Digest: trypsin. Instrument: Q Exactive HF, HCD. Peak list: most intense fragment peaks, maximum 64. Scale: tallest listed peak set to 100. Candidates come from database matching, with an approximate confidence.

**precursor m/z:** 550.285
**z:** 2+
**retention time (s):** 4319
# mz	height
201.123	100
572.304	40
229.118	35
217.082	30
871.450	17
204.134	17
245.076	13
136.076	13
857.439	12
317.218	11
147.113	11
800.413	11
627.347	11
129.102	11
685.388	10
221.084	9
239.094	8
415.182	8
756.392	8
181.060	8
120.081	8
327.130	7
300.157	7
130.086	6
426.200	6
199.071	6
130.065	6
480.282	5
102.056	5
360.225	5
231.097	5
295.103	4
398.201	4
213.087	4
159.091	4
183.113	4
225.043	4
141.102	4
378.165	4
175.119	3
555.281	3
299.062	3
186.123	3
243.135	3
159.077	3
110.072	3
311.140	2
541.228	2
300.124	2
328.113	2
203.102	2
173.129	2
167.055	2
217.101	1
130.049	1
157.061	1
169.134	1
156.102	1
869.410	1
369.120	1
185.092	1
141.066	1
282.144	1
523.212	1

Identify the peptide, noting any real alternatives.
DLADIPDNVK 0.99

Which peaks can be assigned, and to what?
147.113 = y1, 360.225 = y3, 572.304 = y5, 685.388 = y6, 800.413 = y7, 871.450 = y8, 229.118 = b2, 300.157 = b3, 415.182 = b4, 129.102 = y1-18, 130.086 = y1-17, 555.281 = y5-17, 282.144 = b3-18, 201.123 = a2, 185.092 = internal PD-28, 213.087 = internal PD, 327.130 = internal PDN, 426.200 = internal PDNV
Probably mixed in: DETEFYLGK (2+), giving 204.134 = y2, 245.076 = b2, 317.218 = y3, 480.282 = y4, 627.347 = y5, 756.392 = y6, 857.439 = y7